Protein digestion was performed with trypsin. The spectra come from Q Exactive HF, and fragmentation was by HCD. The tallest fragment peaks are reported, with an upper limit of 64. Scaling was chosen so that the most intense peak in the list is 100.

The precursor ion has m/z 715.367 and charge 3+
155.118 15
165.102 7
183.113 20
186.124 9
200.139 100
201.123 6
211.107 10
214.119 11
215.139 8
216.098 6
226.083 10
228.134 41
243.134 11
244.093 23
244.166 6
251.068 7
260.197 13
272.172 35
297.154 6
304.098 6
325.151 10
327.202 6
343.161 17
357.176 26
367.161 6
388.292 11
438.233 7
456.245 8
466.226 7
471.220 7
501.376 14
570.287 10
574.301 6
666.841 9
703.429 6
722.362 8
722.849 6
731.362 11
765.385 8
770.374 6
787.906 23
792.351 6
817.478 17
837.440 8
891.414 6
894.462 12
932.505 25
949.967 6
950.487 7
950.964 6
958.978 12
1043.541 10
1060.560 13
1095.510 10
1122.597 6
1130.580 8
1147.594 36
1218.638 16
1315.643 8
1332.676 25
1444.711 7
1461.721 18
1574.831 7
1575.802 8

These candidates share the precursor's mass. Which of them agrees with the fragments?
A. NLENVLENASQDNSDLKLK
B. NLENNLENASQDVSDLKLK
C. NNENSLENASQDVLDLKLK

Option A, NLENVLENASQDNSDLKLK. b and y ions with a match: 22 for A, 10 for B and 3 for C.

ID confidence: very high, 99%
Marked peaks:
186.124,internal-NV-CO
200.139,a2
211.107,b2-NH3
214.119,internal-NV
215.139,internal-LE-CO
216.098,internal-SQ
226.083,internal-EN-H2O
228.134,b2
243.134,internal-LE
244.093,internal-EN
260.197,y2
325.151,internal-ENV-H2O
327.202,internal-NVL
343.161,internal-ENV
357.176,b3
388.292,y3
456.245,internal-LENV
471.220,b4
501.376,y4
570.287,b5
574.301,y10 2+
666.841,y12 2+
703.429,y6
722.362,y13-H2O 2+
722.849,y13-NH3 2+
731.362,y13 2+
787.906,y14 2+
817.478,y7
837.440,y15 2+
894.462,y16 2+
932.505,y8
958.978,y17 2+
1043.541,y9-NH3
1060.560,y9
1147.594,y10
1218.638,y11
1315.643,y12-NH3
1332.676,y12
1461.721,y13